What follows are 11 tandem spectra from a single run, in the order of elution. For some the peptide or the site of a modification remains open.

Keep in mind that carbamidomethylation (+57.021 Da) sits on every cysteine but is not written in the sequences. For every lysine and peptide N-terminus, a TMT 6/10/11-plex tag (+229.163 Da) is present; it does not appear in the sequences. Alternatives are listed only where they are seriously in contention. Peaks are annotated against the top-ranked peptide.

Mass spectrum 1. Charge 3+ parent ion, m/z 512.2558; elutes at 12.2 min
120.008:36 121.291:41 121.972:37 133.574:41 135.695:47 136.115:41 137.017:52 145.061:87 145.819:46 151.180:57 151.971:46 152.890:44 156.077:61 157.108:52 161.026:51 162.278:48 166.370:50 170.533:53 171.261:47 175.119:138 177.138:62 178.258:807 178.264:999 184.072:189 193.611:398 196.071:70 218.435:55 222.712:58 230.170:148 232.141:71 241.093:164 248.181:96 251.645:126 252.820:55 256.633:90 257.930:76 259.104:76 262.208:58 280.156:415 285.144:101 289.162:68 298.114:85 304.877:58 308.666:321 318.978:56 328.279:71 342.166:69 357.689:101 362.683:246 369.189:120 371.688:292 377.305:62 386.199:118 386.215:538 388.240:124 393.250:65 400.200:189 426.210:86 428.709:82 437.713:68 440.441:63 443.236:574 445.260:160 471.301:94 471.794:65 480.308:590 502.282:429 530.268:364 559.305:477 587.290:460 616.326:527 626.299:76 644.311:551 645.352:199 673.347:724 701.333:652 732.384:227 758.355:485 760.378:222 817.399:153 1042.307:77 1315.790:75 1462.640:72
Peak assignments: no ion series assigned
First choice: unknown

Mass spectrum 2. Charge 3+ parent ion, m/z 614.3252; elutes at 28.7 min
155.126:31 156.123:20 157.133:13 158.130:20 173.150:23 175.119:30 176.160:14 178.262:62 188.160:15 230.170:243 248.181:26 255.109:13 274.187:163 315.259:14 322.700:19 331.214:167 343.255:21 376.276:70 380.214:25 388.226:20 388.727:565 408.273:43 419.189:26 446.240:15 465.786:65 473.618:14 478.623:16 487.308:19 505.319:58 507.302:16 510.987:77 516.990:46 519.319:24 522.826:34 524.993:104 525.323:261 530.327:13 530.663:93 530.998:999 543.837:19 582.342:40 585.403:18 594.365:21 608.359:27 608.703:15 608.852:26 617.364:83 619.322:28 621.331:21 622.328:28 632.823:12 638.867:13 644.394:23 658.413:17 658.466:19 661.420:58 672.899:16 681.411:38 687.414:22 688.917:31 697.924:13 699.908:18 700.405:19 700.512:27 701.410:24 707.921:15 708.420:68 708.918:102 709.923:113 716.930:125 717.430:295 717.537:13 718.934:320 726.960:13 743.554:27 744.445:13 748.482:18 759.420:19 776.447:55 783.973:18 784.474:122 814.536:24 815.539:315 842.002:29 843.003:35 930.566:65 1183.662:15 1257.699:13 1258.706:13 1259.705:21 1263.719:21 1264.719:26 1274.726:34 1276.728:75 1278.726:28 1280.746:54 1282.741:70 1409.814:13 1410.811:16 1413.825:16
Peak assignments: no ion series assigned
First choice: no reliable match

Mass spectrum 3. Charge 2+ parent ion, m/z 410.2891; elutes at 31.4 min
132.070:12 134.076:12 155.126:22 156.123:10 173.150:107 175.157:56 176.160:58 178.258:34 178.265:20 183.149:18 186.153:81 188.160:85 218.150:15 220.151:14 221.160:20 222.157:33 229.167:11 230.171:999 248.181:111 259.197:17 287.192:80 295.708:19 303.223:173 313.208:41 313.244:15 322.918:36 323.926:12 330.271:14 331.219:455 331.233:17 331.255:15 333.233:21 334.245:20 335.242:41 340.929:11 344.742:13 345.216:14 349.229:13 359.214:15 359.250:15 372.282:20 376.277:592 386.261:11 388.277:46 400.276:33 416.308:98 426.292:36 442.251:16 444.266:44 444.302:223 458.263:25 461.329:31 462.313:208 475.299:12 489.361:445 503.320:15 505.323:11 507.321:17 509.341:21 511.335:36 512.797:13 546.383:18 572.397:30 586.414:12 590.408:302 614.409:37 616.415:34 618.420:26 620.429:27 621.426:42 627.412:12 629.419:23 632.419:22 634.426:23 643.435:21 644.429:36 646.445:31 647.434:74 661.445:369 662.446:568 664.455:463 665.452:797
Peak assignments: no ion series assigned
First choice: unknown

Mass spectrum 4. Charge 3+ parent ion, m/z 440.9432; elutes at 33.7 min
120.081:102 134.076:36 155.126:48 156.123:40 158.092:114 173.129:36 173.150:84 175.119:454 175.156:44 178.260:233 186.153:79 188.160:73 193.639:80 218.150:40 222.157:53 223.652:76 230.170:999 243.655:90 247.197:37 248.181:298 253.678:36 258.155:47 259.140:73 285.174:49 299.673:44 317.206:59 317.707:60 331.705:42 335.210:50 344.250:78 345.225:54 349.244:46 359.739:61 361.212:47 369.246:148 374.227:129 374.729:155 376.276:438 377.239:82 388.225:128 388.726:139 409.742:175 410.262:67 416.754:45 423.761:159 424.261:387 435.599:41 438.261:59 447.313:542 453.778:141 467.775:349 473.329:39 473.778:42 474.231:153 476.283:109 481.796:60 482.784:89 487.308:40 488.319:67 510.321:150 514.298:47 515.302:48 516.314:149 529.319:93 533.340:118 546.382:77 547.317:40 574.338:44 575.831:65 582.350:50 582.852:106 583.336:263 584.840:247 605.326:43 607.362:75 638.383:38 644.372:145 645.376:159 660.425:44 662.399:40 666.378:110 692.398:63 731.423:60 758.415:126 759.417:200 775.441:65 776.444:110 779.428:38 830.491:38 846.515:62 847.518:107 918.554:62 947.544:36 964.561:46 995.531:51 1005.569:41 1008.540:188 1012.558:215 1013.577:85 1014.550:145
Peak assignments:
m/z 230.17: whole tag
m/z 447.31: y2
m/z 376.28: y1
m/z 516.31: b2-NH3
m/z 644.37: b3-NH3
m/z 388.23: b4²⁺
m/z 758.42: b4-NH3
m/z 533.34: b2
m/z 120.08: immonium F
m/z 193.64: b1²⁺
m/z 546.38: y3
m/z 775.44: b4
m/z 660.43: y4
First choice: RFQNVAK
Posterior probability: 0.95
Could also be: none found
Molecular formula: C54[13C]8H103N15[15N]2O14
Explained intensity: 26%
Cleavages seen: 6 of 6
Protein: Endoplasmin (Hsp90b1, G3HQM6)

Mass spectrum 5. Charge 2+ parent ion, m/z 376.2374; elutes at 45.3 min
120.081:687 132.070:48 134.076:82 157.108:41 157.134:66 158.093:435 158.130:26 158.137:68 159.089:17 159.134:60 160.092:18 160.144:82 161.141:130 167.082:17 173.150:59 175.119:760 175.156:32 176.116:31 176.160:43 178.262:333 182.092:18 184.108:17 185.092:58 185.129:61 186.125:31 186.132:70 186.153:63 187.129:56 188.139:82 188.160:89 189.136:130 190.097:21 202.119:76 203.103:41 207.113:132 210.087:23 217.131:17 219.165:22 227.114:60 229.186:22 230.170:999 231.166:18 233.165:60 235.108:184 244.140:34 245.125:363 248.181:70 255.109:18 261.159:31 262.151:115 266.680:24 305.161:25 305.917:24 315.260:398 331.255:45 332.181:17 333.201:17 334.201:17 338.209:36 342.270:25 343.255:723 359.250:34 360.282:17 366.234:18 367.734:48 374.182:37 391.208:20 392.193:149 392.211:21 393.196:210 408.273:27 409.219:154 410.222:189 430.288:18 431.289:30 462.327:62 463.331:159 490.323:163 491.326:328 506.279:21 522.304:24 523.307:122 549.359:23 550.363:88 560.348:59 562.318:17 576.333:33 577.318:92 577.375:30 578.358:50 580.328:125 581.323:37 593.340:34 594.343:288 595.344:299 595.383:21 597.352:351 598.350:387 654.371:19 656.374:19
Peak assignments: no ion series assigned
First choice: unidentified

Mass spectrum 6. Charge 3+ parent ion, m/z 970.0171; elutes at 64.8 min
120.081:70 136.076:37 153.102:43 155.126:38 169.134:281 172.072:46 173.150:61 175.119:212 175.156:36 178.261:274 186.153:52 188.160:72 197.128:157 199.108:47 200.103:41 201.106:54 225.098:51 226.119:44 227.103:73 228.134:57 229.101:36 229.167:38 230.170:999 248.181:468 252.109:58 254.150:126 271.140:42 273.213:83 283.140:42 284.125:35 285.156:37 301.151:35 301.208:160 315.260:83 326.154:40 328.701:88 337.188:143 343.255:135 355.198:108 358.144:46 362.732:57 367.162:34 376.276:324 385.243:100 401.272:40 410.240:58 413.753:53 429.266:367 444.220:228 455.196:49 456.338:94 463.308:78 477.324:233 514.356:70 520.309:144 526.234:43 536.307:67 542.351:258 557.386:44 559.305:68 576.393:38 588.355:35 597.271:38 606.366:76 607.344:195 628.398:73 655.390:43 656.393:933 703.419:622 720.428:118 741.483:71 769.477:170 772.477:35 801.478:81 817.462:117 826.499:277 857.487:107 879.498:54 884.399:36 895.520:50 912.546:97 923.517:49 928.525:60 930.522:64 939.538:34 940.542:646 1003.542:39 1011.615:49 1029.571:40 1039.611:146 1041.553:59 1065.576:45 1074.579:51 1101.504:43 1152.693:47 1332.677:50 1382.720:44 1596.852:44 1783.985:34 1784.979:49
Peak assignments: no ion series assigned
First choice: unassigned

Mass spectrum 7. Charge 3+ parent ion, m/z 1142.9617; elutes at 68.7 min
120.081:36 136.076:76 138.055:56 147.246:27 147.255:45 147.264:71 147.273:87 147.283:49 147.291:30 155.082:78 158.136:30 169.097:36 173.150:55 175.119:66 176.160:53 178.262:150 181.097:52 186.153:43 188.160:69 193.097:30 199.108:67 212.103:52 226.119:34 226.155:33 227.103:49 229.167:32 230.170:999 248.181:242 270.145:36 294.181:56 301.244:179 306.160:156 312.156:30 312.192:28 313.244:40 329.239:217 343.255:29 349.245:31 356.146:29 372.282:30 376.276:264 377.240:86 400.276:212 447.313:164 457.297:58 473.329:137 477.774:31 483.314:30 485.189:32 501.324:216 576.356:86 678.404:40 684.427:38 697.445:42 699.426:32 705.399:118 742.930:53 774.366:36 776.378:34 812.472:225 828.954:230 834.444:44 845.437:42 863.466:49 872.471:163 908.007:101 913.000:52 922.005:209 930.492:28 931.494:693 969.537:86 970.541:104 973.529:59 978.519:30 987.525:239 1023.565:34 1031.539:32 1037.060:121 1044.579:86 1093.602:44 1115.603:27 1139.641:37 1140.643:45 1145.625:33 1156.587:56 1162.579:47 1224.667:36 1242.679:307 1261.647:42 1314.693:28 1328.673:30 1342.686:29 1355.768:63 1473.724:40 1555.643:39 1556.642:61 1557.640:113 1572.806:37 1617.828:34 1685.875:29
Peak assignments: no ion series assigned
First choice: no peptide assigned

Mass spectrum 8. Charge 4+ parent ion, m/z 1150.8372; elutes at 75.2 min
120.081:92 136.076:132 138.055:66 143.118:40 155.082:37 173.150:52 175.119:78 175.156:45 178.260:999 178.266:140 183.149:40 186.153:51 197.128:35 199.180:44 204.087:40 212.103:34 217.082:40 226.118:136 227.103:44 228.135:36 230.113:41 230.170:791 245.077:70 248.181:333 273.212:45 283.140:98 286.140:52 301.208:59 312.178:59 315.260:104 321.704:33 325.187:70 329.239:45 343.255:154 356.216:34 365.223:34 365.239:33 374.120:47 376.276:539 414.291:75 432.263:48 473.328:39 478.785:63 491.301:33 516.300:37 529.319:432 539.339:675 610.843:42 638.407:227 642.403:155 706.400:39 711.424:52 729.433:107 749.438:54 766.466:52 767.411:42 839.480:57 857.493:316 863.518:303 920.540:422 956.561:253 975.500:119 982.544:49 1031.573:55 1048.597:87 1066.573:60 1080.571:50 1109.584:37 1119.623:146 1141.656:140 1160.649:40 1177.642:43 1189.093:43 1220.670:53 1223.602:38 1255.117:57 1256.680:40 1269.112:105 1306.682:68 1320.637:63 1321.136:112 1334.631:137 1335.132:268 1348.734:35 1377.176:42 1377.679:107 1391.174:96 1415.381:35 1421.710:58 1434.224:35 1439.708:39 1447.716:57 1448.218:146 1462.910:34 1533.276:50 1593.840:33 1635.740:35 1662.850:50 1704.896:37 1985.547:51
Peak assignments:
m/z 230.17: whole tag
m/z 539.34: y2
m/z 376.28: y1
m/z 920.54: y6
m/z 863.52: y5
m/z 638.41: y3
m/z 136.08: immonium Y
m/z 283.14: QGP internal
m/z 1048.60: y7
m/z 325.19: PQV internal
m/z 1306.68: y9
m/z 1421.71: y10
m/z 749.44: y4-NH3
m/z 766.47: y4
m/z 286.14: GID internal
m/z 432.26: y5²⁺
m/z 374.12: DEE internal
m/z 329.24: b1
m/z 1177.64: y8
m/z 1439.71: b23-H2O²⁺
m/z 1704.90: y13
First choice: VADISQVYTQNAEMRLLGCCMILIGIDEEQGPQVYK
Posterior probability: 0.90
Could also be: none found
Molecular formula: C194[13C]8H329N49[15N]2O62S4
Explained intensity: 35%
Cleavages seen: 12 of 35
Protein: Proteasome subunit alpha type-6 (A0A8C2MYV6)

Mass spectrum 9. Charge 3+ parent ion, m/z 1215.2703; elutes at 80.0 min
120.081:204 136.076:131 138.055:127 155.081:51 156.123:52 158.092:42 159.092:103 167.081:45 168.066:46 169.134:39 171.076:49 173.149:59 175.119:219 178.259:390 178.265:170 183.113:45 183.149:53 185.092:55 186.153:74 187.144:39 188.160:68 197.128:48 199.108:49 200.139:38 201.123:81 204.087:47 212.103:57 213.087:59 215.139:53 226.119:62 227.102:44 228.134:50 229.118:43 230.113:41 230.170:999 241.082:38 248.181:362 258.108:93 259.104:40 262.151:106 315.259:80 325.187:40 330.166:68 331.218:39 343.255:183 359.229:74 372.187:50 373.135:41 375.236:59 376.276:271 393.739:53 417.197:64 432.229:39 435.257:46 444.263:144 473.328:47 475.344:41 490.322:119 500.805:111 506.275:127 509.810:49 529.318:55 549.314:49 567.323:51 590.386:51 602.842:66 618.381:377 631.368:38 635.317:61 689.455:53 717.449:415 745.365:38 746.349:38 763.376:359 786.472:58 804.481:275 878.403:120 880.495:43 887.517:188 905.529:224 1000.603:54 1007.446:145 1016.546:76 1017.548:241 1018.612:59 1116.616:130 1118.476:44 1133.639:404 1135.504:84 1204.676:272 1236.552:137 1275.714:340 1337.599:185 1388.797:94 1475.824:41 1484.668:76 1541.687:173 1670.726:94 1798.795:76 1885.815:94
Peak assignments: no ion series assigned
First choice: unknown
Several fragments fit a peptide of similar m/z: LFQVSTLDAALSGNLSGAEGFTTQEDQEMLSR/3 at m/z 1215.61, with y1 175.12, y2 262.15, y3 375.24, b2 490.32, y4 506.28, b3 618.38, y5 635.32, b4 717.45, y6 763.38, b5 804.48, y7 878.40, b6 905.53, y8 1007.45, b7 1018.61, b8 1133.64, y9 1135.50, b9 1204.68, y10 1236.55, b10 1275.71, y11 1337.60, b11 1388.80, b12 1475.82, y12 1484.67, y13 1541.69, y14 1670.73, y16 1798.80, y17 1885.82

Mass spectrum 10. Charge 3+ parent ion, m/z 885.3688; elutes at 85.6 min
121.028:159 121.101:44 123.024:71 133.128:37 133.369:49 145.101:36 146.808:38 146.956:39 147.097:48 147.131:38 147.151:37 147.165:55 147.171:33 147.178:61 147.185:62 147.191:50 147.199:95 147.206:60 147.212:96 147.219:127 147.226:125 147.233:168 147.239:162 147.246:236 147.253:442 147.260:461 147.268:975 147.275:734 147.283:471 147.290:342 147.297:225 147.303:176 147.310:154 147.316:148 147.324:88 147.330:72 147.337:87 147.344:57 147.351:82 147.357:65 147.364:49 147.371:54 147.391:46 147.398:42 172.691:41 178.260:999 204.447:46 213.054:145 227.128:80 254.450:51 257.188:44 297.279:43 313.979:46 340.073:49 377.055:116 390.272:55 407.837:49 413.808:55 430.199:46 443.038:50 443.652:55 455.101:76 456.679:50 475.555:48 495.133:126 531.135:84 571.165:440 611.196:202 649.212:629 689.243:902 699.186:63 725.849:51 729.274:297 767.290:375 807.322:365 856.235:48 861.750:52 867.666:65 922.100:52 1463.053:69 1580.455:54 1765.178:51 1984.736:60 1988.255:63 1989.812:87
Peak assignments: no ion series assigned
First choice: no reliable match

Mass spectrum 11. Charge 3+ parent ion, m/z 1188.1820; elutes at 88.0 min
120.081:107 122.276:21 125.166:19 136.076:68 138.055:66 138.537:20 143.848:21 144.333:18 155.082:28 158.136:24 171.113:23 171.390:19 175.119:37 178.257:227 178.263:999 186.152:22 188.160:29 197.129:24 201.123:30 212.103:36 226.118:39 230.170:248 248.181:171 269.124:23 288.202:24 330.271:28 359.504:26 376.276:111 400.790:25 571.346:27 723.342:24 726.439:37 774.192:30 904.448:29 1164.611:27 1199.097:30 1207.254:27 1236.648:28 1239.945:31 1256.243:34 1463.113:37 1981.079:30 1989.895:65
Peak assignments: no ion series assigned
First choice: no peptide assigned

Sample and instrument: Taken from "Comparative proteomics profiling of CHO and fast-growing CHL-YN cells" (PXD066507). Sample: Cricetulus griseus. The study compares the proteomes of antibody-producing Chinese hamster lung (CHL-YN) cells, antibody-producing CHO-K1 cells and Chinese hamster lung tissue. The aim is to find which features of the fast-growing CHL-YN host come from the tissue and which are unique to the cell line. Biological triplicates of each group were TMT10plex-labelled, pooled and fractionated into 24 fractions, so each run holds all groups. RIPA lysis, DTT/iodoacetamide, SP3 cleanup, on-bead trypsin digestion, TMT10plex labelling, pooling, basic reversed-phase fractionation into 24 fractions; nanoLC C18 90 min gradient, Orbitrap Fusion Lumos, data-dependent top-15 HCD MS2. Sample conditions: tmt channels: CHO-K1-IgG cells, CHL-YN-IgG cells, lung tissue (triplicates); fraction: 12. Enzyme used for proteolysis: trypsin. The instrument was Orbitrap Fusion Lumos, and the fragmentation method was HCD.